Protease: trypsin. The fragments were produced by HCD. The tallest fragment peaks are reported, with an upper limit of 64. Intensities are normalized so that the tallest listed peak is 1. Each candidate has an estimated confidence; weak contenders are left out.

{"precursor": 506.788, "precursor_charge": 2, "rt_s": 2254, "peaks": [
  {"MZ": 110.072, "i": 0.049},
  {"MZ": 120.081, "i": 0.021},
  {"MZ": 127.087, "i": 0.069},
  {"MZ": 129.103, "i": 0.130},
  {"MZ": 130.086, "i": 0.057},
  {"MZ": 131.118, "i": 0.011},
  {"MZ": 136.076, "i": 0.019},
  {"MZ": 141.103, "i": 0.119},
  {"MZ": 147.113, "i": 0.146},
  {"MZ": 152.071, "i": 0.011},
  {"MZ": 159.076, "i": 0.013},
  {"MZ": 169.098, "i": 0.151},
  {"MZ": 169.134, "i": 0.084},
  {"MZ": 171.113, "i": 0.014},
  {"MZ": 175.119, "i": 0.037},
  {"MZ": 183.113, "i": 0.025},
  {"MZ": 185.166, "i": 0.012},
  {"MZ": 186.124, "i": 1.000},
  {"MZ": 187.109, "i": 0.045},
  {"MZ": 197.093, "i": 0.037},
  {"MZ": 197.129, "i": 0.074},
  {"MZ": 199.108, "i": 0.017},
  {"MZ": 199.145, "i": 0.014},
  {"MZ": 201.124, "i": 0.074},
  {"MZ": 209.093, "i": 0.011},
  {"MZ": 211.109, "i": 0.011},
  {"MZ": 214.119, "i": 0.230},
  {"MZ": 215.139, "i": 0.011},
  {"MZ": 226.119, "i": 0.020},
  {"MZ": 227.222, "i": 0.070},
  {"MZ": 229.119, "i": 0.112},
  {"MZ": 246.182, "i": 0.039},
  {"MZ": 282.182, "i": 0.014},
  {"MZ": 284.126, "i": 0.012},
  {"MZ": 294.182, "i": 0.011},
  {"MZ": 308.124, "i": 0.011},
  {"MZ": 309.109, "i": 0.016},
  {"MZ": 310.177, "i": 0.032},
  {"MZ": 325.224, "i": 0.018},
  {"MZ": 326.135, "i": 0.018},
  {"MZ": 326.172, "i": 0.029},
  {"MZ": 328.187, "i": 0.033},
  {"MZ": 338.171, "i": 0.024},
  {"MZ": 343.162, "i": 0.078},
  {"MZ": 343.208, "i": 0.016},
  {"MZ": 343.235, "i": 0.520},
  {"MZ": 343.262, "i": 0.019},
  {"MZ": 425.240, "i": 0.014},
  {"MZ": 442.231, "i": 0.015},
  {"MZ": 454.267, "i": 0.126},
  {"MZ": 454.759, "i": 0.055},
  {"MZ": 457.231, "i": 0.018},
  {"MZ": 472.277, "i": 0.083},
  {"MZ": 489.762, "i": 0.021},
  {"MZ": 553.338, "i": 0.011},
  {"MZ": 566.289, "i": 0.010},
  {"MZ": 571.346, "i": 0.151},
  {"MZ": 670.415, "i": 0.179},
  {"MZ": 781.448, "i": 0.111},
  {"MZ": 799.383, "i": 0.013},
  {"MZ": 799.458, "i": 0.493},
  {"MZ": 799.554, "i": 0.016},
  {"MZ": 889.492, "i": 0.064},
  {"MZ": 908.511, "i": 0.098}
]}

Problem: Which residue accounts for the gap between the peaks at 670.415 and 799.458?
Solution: The two peaks differ by 129.043; this matches glutamate (E), residue mass 129.043.

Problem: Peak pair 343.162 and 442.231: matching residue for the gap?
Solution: Gap 99.069: valine (V), residue mass 99.068.

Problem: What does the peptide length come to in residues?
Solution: Number of residues: 9.

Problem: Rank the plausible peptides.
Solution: NVEVVEPVK [99%]

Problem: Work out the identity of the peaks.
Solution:
mz,ion
186.124,a2
343.235,y3
799.458,y7
214.119,b2
670.415,y6
571.346,y5
147.113,y1
129.103,y1-H2O
454.267,y4-H2O
229.119,internal-VE
781.448,y7-H2O
169.134,internal-PV-CO
472.277,y4
343.162,b3
197.129,internal-PV
201.124,internal-VE-CO
130.086,y1-NH3
246.182,y2
197.093,b2-NH3
328.187,internal-VEV
310.177,internal-VEV-H2O
326.172,internal-VEP
457.231,internal-EVVE
326.135,b3-NH3
325.224,y3-H2O
442.231,b4
425.240,internal-VVEP
199.145,internal-VV
553.338,y5-H2O
211.109,internal-VE-H2O

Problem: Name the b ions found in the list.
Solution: b2, b3 and b4.

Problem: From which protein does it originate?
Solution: AP-3 complex subunit beta-1 isoform X1 (ap3b1a, A0AC58ICB1), residues 661 to 669.